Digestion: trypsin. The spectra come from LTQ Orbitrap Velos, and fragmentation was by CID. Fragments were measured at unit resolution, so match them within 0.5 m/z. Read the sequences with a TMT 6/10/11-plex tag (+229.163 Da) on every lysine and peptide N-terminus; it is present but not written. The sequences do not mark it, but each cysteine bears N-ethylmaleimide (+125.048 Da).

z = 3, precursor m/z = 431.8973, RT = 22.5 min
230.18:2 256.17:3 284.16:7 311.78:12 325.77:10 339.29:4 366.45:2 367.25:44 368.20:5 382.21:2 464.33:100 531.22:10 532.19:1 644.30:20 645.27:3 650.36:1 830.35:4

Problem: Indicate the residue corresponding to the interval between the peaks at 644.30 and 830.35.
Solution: Spacing 186.05 -> tryptophan (W), residue mass 186.08.

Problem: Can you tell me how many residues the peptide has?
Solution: 7 amino acid residues.

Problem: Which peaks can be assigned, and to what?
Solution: {"y6^2 or b2": 464.33, "b1": 367.25, "y4": 644.30, "b3^2": 325.77, "y3": 531.22, "b1 M+1": 368.20, "a1": 339.29, "y5": 830.35, "y4 M+1": 645.27, "b4^2": 382.21, "b3": 650.36, "y3 M+1": 532.19}

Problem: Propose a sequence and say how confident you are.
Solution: HPWICQR - firm, 98%

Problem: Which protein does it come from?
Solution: Calcium/calmodulin-dependent protein kinase type II subunit delta (Camk2d, Q6PHZ2), residues 269 to 275.

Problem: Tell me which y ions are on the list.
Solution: y3, y4 and y5.

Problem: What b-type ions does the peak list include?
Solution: b1, b3 and b4.